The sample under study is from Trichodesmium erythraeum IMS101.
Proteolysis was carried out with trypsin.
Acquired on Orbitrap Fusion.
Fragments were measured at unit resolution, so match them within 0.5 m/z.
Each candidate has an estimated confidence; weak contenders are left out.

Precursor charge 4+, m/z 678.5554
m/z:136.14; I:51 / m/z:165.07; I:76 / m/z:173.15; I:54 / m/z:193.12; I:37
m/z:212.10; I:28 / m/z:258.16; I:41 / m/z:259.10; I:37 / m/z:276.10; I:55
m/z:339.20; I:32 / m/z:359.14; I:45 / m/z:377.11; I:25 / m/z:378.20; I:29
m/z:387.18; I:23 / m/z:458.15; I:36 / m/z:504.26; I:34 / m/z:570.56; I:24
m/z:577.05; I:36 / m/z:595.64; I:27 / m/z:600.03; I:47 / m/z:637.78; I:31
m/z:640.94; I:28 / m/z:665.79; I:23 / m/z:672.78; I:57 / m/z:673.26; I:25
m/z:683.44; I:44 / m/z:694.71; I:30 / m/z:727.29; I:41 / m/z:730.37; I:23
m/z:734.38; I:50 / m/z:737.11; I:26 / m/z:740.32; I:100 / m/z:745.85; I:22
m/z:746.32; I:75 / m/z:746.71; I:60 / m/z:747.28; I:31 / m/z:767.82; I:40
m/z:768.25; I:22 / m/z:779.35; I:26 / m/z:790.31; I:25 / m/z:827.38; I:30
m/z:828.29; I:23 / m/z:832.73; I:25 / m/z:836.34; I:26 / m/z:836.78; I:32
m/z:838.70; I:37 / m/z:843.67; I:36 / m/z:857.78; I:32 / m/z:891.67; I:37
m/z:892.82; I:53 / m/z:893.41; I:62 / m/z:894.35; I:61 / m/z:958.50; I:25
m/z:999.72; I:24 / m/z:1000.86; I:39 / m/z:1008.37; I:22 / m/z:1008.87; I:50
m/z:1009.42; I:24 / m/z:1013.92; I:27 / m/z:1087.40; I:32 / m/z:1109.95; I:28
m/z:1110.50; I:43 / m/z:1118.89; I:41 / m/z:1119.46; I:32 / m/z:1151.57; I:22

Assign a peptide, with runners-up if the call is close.
M(+15.99)QTVGYSEQHSTSHTQFNQVEEK, probability 99%

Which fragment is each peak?
136.14	Imm-Y
276.10	y2 or b2
359.14	b3-H2O
377.11	b3
387.18	y3-H2O
458.15	b4-H2O
504.26	y4
672.78	y17³⁺
683.44	b12²⁺
727.29	b13²⁺ or y18³⁺
746.32	y6
767.82	y13²⁺
779.35	y20³⁺
827.38	y14-H2O²⁺
836.34	y14²⁺
893.41	y7
1008.87	y17²⁺
1109.95	y19-NH3²⁺ or y19-H2O²⁺
1118.89	y19²⁺

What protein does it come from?
Phytanoyl-CoA dioxygenase (Tery_3102, Q10ZT9), residues 1 to 23.